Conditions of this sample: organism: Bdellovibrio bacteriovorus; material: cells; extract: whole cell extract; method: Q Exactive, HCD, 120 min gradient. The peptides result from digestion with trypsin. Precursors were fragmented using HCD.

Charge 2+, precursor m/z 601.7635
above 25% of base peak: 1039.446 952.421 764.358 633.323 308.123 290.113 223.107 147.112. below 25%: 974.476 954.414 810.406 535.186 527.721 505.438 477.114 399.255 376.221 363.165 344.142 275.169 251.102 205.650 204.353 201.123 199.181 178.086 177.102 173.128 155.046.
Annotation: y1 +K 147.112, y3 +GA 275.169, y4 +T 376.221, y6 +EQ 633.323, y7 +M 764.358, y9 +GM 952.421, y10 +S 1039.446, b2 +YS 251.102, b3 +G 308.123, y2-NH3 201.123, b3-H2O 290.113, a2 223.107
Rank 1: YSGMMEQTGAK, firm, 99%
Modifications: none; Calculated monoisotopic mass: 1201.5107 Da; Mass error: +1.4 ppm; Intensity explained: 66%; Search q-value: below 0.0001; Protein: Uncharacterized protein (B9G79_01720, A0A1Z3N4H1); Neutral mass: 1201.512 Da; Order not fixed by the main ion series: E6-Q7, G9-A10